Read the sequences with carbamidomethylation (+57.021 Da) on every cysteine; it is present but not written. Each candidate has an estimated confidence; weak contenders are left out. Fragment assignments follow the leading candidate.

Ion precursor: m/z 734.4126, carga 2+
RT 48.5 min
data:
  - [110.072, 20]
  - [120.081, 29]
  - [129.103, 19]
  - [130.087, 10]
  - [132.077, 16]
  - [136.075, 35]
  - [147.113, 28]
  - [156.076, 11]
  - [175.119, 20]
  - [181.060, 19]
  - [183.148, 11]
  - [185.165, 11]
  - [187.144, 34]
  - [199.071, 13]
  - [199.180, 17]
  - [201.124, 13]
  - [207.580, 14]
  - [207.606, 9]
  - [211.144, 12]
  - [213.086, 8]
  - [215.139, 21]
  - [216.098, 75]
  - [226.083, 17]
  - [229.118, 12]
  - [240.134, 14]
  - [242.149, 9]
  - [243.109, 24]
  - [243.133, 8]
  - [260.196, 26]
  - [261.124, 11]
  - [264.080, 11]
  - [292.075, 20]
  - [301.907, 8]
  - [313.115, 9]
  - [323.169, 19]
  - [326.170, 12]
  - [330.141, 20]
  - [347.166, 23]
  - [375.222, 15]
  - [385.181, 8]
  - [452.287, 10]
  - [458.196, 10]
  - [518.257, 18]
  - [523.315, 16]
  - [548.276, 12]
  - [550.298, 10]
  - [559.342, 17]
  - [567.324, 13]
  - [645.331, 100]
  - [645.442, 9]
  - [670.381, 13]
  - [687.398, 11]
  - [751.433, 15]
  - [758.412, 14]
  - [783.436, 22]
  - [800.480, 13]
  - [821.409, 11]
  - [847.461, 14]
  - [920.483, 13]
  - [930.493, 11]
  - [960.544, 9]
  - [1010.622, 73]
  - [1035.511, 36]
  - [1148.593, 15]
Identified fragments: b2 at 216.098, y9 at 1010.622, y1 at 147.113, y2 at 260.196, b3 at 330.141, y1-18 at 129.103, y5 at 559.342, y3 at 375.222, y6-17 at 670.381, b2-17 at 199.071, y7 at 800.480, y6 at 687.398, int QPLL at 452.287, b4 at 458.196, y1-17 at 130.087, b3-17 at 313.115
Sequences that fit:
1) SQNQPLLQAIDLK | 99%
Modified residues: none; Elemental formula: C64H110N18O21; Precursor mass error: +0.9 ppm; Observed mass: 1466.811 Da

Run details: Cleaved with trypsin. Fragmentation was carried out by HCD, with Q Exactive as the instrument.